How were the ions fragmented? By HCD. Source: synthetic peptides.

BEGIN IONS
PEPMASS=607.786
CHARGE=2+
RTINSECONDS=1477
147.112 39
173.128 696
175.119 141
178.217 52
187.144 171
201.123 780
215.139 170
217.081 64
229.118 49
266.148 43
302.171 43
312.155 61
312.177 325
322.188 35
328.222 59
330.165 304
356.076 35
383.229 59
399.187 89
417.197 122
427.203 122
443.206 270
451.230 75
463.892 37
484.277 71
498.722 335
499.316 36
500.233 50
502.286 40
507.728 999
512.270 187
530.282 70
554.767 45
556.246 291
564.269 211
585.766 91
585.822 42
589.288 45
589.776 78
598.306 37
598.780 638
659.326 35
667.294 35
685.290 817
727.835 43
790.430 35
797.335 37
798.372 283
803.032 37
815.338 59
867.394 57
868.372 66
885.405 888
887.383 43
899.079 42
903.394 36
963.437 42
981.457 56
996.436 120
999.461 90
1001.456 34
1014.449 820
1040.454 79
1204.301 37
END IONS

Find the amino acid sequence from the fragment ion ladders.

The precursor is at m/z 607.786, its charge is 2+, and its neutral mass is 1213.557 Da.

y series from the C-terminal end, starting value H2O + H+ (19.018):
y1 175.119: +156.101 = R
y2 312.177: +137.058 = H
y3 427.203: +115.026 = D
y4 556.246: +129.043 = E
y5 685.290: +129.044 = E
y6 798.372: +113.082 = L/I
y7 885.405: +87.033 = S
y8 1014.449: +129.044 = E
From the final y ion to the whole peptide (MH+): 200.12 = a gap consistent with L/I + S, or T + V

b series, N-terminal end first, starting from the mass of a proton (1.007):
b2 201.123: +200.116 = a gap consistent with L/I + S, or T + V
b3 330.165: +129.042 = E
b4 417.197: +87.032 = S
b5 530.282: +113.085 = L/I
b6 659.326: +129.044 = E
b8 903.394: +244.068 = a gap consistent with D + E
b9 1040.454: +137.060 = H
Final b -> MH+ less water: 156.10 = R

Sequence with mass gaps: [gap 200.116]ESLEEDHR. Any L could be I.

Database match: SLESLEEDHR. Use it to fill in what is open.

SL weighs 200.116, for the gap of 200.116.
Peptide mass: 1213.557 Da (calculated).

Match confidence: 0.99
Marked peaks: a_2+ at 173.128; y_1+ at 175.119; b_2+ at 201.123; int. ES at 217.081; a_3+ at 302.171; b_3-H2O+ at 312.155; y_2+ at 312.177; b_3+ at 330.165; b_4-H2O+ at 399.187; b_4+ at 417.197; y_3+ at 427.203; y_7++ at 443.206; y_8-H2O++ at 498.722; a_5+ at 502.286; y_8++ at 507.728; b_5-H2O+ at 512.270; b_5+ at 530.282; y_4+ at 556.246; y_9++ at 564.269; parent-H2O++ at 598.780; b_6+ at 659.326; y_5+ at 685.290; y_6+ at 798.372; y_7-H2O+ at 867.394; y_7-NH3+ at 868.372; y_7+ at 885.405; b_8+ at 903.394; y_8-H2O+ at 996.436; y_8+ at 1014.449; b_9+ at 1040.454